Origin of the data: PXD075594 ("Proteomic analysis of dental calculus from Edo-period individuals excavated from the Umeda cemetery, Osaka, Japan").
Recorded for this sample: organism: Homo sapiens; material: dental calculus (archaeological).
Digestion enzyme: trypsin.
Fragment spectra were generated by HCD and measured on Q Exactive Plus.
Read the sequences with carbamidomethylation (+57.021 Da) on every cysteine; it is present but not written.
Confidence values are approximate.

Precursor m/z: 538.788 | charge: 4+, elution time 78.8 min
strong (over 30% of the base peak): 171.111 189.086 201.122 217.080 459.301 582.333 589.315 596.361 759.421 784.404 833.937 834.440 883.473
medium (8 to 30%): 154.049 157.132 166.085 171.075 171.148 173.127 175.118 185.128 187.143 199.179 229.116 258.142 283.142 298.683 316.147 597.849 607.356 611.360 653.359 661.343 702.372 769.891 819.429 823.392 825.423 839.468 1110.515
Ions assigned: 171.111 = b2 | 173.127 = int. IS-CO | 189.086 = int. SE-CO | 201.122 = int. IS | 217.080 = int. SE | 229.116 = int. EV | 258.142 = b3 | 298.683 = y5 2+ | 316.147 = int. SEV | 459.301 = y4 | 589.315 = y15 3+ | 596.361 = y5 | 653.359 = y11 2+ | 661.343 = y17 3+ | 759.421 = y6 | 784.404 = y13 2+ | 825.423 = y14-NH3 2+ | 833.937 = y14 2+ | 834.440 = y14 2+ isotope | 883.473 = y15 2+
Candidate peptides: {"GISEVVFDRGGYLYHGRVK": 0.99}
Modified residues: none
Calculated monoisotopic mass: 2151.1225 Da
Bonds covered: 9 of 18
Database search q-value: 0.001
Measured neutral mass: 2151.123 Da
Stretches of unproven order: G1-I2, F7-D8, R9-L13, G16-K19